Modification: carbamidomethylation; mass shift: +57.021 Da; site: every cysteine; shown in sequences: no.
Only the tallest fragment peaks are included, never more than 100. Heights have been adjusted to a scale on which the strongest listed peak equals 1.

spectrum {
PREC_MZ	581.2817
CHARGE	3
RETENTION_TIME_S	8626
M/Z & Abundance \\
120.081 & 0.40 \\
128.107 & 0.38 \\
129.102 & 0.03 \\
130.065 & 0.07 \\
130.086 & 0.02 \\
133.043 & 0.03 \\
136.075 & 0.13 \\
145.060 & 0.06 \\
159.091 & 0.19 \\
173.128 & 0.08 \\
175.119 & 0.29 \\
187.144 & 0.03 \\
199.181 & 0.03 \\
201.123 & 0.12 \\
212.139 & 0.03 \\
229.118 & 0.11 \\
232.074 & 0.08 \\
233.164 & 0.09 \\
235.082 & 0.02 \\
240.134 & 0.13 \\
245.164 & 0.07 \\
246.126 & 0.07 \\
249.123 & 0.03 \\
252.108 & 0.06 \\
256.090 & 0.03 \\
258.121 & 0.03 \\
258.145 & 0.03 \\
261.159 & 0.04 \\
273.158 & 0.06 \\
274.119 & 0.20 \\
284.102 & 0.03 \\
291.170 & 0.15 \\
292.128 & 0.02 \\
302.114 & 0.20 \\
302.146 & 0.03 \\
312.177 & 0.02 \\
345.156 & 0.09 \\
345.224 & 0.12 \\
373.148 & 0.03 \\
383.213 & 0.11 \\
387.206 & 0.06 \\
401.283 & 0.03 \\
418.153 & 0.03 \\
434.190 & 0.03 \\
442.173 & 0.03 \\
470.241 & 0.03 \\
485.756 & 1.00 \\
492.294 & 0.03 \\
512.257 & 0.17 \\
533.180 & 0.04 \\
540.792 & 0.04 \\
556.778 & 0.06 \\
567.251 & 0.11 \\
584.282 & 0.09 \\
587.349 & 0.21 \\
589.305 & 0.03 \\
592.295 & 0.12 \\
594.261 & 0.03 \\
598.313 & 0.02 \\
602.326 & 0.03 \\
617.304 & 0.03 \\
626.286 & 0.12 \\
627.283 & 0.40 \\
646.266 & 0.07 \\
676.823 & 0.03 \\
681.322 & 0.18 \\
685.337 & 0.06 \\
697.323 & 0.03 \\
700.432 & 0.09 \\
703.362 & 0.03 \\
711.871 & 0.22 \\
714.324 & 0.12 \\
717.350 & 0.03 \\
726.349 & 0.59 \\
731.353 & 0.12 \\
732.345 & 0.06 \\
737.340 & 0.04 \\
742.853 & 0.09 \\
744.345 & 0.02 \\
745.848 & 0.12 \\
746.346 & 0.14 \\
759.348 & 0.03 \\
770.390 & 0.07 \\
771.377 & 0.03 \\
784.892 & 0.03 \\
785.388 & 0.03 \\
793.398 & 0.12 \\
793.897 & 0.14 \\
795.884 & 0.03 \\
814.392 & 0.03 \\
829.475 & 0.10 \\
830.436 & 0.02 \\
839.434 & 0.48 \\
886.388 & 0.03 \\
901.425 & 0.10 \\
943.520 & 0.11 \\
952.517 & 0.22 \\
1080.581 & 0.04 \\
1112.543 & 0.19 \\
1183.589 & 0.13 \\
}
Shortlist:
  GSIDWACLIVDEAHR (0.99)
Modifications: only the fixed ones
Formula: C75H116N22O24S
Precursor error: -1.2 ppm
Cleavages seen: 13 of 14
Protein match: Chromodomain-helicase-DNA-binding protein 4 (CHD4, Q14839)
Taxon: Homo sapiens
Observed mass: 1740.823 Da
Residues whose order the peaks leave open: G1-S2
Marked peaks:
mz,ion
133.043,immonium C(cam)
145.060,b2
159.091,immonium W
175.119,y1
240.134,b3-H2O
258.145,b3
312.177,y2
345.156,int ACL
373.148,int DWA
383.213,y3
387.206,int CLI
418.153,int WAC
512.257,y4
533.180,int DWAC
556.778,y9++
592.295,y10++
627.283,y5
676.823,y11-NH3++
685.337,y11++
726.349,y6
742.853,y12++
839.434,y7
952.517,y8
1112.543,y9
1183.589,y10

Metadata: The sample was obtained from Homo sapiens. Experimental condition: strain: K562; treatment: none (nuclear proteome); extract: nuclear extract, FASP digest; method: label-free, SAX fractionation; fraction: SAX pH 3. Acquired with HCD fragmentation.